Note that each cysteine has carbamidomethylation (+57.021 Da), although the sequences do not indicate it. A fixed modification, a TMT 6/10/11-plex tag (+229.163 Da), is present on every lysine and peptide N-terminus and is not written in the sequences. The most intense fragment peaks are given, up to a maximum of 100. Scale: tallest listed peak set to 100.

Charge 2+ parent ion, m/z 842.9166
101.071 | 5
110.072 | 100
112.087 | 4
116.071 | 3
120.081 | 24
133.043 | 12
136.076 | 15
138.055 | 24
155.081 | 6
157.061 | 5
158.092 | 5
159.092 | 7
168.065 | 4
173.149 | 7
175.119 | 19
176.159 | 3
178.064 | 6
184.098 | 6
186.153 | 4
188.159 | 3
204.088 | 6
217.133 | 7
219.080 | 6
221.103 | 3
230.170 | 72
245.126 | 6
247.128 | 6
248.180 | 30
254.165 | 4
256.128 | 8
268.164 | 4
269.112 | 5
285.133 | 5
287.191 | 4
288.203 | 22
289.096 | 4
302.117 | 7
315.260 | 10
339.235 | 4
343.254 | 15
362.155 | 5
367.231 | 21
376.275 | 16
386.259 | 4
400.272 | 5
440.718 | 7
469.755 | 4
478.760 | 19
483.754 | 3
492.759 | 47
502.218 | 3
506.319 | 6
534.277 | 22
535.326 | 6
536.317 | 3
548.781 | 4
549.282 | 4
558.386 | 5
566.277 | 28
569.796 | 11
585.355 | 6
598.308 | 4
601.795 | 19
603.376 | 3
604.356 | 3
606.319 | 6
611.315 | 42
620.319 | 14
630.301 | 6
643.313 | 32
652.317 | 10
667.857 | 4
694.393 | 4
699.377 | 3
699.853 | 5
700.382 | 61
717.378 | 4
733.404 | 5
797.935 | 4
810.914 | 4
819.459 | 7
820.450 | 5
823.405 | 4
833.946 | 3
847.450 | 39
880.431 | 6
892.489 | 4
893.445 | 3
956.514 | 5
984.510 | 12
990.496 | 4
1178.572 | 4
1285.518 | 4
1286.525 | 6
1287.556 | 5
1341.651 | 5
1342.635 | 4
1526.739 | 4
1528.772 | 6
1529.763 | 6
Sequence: GLGQDFHM(ox)ATLYS
ID confidence: high
Not ruled out: none
PTMs: oxidation on M8; Backbone bonds with an ion: 10 of 12; Observed mass: 1683.819 Da; Termini: one end was not made by the enzyme; Order not shown by the fragments: G3-Q4, Y12-S13
Peaks accounted for: 101.071 imm(Q), 110.072 imm(H), 120.081 imm(F), 136.076 imm(Y), 230.170 cleaved tag, 269.112 y2, 287.191 b1, 400.272 b2, 483.754 b7-18^2, 492.759 b7^2, 566.277 b8^2, 585.355 b4, 601.795 b9^2, 643.313 b10-18^2, 652.317 b10^2, 699.853 b11-18^2, 700.382 b5, 810.914 precursor-64^2, 819.459 a6, 847.450 b6, 956.514 a7, 984.510 b7

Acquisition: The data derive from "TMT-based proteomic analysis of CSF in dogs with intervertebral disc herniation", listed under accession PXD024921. Sample origin: Canis lupus familiaris. Sample details: material: cerebrospinal fluid; multiplexed groups: intervertebral disc herniation and healthy control, with pooled internal standard. The enzyme used for digestion was trypsin. MS/MS acquired on Q Exactive Plus.